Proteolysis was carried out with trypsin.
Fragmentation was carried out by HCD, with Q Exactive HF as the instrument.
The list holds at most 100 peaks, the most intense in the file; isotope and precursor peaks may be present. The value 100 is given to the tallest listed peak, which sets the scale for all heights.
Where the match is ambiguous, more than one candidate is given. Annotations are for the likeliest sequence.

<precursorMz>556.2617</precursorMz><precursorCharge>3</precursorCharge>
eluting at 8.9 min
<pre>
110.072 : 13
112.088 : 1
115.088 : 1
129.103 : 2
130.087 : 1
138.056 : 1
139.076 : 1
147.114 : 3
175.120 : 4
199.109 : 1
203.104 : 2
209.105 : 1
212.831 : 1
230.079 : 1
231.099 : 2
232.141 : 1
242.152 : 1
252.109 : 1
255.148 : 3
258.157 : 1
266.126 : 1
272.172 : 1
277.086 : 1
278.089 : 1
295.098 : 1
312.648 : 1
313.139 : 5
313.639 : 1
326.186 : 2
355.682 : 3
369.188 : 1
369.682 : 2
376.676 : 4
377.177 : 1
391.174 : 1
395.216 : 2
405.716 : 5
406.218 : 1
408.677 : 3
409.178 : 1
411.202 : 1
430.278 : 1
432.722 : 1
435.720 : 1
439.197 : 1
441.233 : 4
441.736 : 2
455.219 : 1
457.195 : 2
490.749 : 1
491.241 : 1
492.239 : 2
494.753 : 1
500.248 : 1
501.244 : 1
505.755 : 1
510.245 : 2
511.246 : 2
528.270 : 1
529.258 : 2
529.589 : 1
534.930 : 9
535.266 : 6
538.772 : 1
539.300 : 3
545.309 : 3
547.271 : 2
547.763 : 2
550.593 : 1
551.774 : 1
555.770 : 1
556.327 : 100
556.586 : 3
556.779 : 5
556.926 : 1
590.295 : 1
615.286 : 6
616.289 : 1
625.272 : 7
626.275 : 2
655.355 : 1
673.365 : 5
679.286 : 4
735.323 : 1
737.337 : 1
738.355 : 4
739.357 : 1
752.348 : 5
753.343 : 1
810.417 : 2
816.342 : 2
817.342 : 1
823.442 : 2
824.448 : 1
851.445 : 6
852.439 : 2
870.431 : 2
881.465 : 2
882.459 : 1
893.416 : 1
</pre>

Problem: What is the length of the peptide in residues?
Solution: A total of 13 residues.

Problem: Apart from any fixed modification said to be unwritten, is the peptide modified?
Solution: Yes. On the peptide: deamidation on N4 and oxidation on M12.

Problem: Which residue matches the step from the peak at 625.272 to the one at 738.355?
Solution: The peaks are 113.083 apart, matching leucine or isoleucine (L/I) with residue mass 113.084.

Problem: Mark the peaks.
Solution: imm H = 110.07, imm R-NH3 = 112.09, y1 = 175.12, b2 = 258.16, b5²⁺ = 313.14, b5²⁺+i = 313.64, b6²⁺ = 369.68, y6-CH4SO²⁺ = 376.68, y6-CH4SO²⁺+i = 377.18, b3 = 395.22, y6²⁺ = 408.68, y6²⁺+i = 409.18, b8²⁺ = 494.75, y4-CH4SO = 501.24, b4 = 510.25, b4+i = 511.25, precursor-CH4SO³⁺ = 534.93, precursor-CH4SO³⁺+i = 535.27, precursor-NH3³⁺ = 550.59, b9²⁺ = 551.77, y5-CH4SO = 615.29, y5-CH4SO+i = 616.29, b5 = 625.27, b5+i = 626.28, y5 = 679.29, b6 = 738.36, b6+i = 739.36, y6-CH4SO = 752.35, y6 = 816.34, y6+i = 817.34, a7 = 823.44, a7+i = 824.45, b7 = 851.45

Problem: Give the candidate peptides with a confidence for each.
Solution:
  RTHN[Deamidated]DIIHNENM[Oxidation]R, probability 0.99

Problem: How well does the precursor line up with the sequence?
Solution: Against the calculated m/z of 556.2620, the error is -0.5 ppm.

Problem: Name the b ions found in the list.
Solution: b2, b3, b4, b5, b6, b7, b8 and b9.